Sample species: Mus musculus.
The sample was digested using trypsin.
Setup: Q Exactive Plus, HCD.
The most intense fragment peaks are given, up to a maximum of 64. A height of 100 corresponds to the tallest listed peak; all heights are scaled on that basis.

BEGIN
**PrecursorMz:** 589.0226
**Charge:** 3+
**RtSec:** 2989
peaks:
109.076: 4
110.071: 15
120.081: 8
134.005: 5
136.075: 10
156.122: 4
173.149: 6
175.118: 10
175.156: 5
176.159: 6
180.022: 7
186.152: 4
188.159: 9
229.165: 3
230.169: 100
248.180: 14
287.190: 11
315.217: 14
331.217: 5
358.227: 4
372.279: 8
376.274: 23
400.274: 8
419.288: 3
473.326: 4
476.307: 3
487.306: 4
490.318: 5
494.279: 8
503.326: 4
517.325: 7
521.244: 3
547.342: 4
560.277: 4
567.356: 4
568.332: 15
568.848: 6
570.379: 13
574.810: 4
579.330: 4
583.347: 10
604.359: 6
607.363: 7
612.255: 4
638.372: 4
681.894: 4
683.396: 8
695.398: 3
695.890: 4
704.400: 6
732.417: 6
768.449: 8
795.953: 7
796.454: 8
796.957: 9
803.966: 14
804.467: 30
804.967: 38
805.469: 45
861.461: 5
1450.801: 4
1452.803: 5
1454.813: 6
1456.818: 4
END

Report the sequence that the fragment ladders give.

The precursor appears at m/z 589.0226 with charge 3+; its neutral mass is 1764.046 Da.

y series | from C-terminus | start H2O + H+ (19.018):
y1 376.274: +357.256 = K(+229.16)
y2 490.318: +114.044 = N
y3 604.359: +114.041 = N
y4 732.417: +128.058 = Q
y5 861.461: +129.044 = E
Interval from the last y ion to the full peptide (MH+): 903.59 = an unresolved gap

The b ladder begins at 1.007 (a proton) and is read from the N-terminus:
b1 287.190: +286.183 = G with the terminal +229.16
b2 400.274: +113.084 = L/I
b3 547.342: +147.068 = F

From b 547.342, y 861.461 and the neutral mass: 357.26 = K(+229.16)

The assignment is [TMT6plex]-GIFK[TMT6plex]EQNNK[TMT6plex], and calculation gives its mass as 1764.050 Da. The masses do not tell L from I, so that choice is not read from the ladders.

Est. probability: 0.99
Annotated peaks:
immonium F 120.081
intact tag 230.169
b1 287.190
a2 372.279
y1 376.274
b2 400.274
y2 490.318
b5++ 517.325
b3 547.342
precursor-NH3+++ 583.347
y3 604.359
b7++ 638.372
y7++ 683.396
b8++ 695.398
y4 732.417
y5 861.461